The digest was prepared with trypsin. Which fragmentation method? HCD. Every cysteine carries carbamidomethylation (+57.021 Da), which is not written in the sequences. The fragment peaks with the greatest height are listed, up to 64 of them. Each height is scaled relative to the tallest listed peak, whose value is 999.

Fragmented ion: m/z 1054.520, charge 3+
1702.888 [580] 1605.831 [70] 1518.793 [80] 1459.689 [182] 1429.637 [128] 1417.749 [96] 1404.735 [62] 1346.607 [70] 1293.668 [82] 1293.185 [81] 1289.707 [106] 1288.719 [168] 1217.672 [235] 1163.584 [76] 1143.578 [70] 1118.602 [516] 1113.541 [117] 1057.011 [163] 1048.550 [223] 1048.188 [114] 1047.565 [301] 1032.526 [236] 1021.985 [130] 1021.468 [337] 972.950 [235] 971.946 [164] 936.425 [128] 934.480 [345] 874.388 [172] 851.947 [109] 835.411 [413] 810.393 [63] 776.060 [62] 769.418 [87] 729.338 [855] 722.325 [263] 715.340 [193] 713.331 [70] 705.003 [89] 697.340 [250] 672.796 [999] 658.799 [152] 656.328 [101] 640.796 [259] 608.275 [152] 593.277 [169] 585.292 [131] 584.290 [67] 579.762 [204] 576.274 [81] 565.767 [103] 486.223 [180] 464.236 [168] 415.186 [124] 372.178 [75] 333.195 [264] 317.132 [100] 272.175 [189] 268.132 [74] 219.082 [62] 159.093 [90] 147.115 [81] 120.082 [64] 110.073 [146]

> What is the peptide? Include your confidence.
MANLM[Oxidation]GIEFHGELPSTEAVALVLEEMWK, high, 85% / M[Oxidation]ANLMGIEFHGELPSTEAVALVLEEMWK, very low, 15%
The peaks do not settle the modification site.

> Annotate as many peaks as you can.
imm H (110.073), imm F (120.082), y1 (147.115), imm W (159.093), b3 (317.132), y2 (333.195), internal LEE (372.178), internal PSTE (415.186), y3 (464.236), internal PSTEA (486.223), internal PSTEAV (585.292), y4 (593.277), y5 (722.325), y6 (835.411), y15(2+) (851.947), y7 (934.480), b18(2+) (972.950), y8 (1047.565), y9 (1118.602), y20(2+) (1143.578), y10 (1217.672), y11 (1288.719), b12 (1346.607), y12 (1417.749), b13 (1459.689), y13 (1518.793), y14 (1605.831), y15 (1702.888)

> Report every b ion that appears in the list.
b3, b12, b13 and b18.

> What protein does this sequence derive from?
Tubulin--tyrosine ligase-like protein 12 (TTLL12, Q14166), residues 145 to 172.